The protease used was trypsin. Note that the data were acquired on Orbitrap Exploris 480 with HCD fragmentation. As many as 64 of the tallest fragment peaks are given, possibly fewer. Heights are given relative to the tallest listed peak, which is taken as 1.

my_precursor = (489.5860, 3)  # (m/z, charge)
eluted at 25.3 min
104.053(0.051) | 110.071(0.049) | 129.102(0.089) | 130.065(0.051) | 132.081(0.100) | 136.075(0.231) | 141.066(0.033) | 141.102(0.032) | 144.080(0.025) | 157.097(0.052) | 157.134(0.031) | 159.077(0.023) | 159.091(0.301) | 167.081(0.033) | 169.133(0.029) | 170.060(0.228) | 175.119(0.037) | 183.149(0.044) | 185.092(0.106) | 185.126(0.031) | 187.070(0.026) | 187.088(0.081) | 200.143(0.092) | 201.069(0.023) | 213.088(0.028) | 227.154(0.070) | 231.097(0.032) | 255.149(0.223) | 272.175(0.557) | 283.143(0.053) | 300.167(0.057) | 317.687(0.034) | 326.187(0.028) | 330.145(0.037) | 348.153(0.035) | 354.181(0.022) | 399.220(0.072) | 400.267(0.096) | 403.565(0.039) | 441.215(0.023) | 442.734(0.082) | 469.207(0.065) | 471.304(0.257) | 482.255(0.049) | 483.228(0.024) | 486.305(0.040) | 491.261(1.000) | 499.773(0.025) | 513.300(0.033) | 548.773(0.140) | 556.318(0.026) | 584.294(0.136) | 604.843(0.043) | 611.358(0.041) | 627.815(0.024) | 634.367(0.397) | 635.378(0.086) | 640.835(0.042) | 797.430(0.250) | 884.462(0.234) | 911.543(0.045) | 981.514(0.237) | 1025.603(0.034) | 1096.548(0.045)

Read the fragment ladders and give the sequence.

The precursor sits at m/z 489.5860 with charge 3+, so the neutral mass is 1465.736 Da.

y series read C-terminus first; origin at water plus a proton (19.018):
y1 175.119: +156.101 = R
y2 272.175: +97.056 = P
y3 400.267: +128.092 = K
y4 471.304: +71.037 = A
y5 634.367: +163.063 = Y
y6 797.430: +163.063 = Y
y7 884.462: +87.032 = S
y8 981.514: +97.052 = P
y9 1096.548: +115.034 = D
Mass difference, last y ion to MH+: 370.20 = a stretch of undetermined residues

From these steps alone: (370.20 Da)DPSYYAKPR.

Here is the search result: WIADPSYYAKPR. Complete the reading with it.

The gap of 370.20 is WIA, calculated 370.200.
Its calculated mass is 1465.735 Da, and the precursor gives 1465.736.

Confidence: very high, 99%
Labelled peaks: 175.119 (y1), 272.175 (y2), 400.267 (y3), 471.304 (y4), 634.367 (y5), 317.687 (y5++), 797.430 (y6), 399.220 (y6++), 884.462 (y7), 442.734 (y7++), 981.514 (y8), 491.261 (y8++), 1096.548 (y9), 548.773 (y9++), 584.294 (y10++), 640.835 (y11++), 300.167 (b2), 482.255 (y8-H2O++), 157.097 (int. PS-CO), 159.077 (int. AD-CO), 167.081 (int. PS-H2O), 185.092 (int. PS), 187.070 (int. AD), 213.088 (int. DP), 330.145 (int. PSY-H2O), 348.153 (int. PSY), 136.075 (imm(Y)), 159.091 (imm(W))